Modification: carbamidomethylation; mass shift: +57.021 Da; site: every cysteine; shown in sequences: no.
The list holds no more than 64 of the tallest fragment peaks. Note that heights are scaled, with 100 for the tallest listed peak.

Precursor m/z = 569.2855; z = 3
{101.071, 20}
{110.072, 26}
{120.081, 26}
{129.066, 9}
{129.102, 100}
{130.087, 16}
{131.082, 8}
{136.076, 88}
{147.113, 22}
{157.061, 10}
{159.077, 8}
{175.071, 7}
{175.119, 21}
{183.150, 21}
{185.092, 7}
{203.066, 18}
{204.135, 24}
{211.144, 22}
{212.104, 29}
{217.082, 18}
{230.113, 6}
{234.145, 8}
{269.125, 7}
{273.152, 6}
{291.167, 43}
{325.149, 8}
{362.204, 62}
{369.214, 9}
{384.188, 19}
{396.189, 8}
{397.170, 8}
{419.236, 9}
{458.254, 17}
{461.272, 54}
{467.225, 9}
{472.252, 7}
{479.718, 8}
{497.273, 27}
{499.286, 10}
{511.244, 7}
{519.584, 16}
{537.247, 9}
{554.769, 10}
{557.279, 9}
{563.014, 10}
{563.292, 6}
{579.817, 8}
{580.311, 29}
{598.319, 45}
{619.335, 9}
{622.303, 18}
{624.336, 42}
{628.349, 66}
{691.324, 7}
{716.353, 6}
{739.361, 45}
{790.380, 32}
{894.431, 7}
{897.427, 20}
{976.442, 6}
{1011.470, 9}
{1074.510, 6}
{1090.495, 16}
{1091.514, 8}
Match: LPSAQTPNGTDYVASGK (firm)
PTMs: none
Share of listed intensity explained: 64%
Bonds covered: 13 of 16
Taxon: Homo sapiens
Precursor neutral mass: 1704.835 Da
Annotated peaks: {"101.071": "immonium Q", "129.102": "y(1)-H2O", "130.087": "y(1)-NH3", "131.082": "int(SA-CO)", "136.076": "immonium Y", "147.113": "y(1)", "159.077": "int(SA)", "183.150": "a(2)", "185.092": "int(PS)", "204.135": "y(2)", "211.144": "b(2)", "212.104": "int(PN)", "217.082": "int(TD)", "230.113": "int(QT)", "269.125": "int(PNG)", "273.152": "y(3)-H2O", "291.167": "y(3)", "362.204": "y(4)", "369.214": "b(4)", "384.188": "int(PSAQ)", "461.272": "y(5)", "497.273": "b(5)", "554.769": "y(11)²⁺", "580.311": "b(6)-H2O", "598.319": "b(6)", "624.336": "y(6)", "739.361": "y(7)", "897.427": "y(9)", "1011.470": "y(10)"}

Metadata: Species of origin: Homo sapiens. Sample conditions: strain: HEK293T; medium: DMEM with 10% fetal calf serum and 2 mM glutamine; method: Q Exactive, HCD, label-free. Peptides were produced with trypsin as the protease. Fragmentation was done with HCD.